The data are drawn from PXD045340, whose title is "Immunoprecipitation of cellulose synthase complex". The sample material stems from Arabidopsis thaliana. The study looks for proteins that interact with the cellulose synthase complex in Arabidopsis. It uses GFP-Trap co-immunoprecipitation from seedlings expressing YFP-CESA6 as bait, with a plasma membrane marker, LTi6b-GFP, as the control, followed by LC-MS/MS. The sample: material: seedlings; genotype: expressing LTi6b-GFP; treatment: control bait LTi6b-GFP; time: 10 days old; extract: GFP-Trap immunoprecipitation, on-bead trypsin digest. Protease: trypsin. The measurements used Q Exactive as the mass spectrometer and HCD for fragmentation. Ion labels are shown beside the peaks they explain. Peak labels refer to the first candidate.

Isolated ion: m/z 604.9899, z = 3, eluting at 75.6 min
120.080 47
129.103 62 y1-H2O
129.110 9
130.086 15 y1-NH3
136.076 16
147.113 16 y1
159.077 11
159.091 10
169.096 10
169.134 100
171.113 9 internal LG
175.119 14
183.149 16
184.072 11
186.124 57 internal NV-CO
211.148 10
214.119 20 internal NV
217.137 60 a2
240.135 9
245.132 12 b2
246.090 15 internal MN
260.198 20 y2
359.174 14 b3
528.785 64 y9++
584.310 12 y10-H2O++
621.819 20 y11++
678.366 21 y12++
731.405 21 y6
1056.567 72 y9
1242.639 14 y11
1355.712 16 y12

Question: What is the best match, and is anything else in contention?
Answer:
* IMNVLGEPIDERGEIK (99%)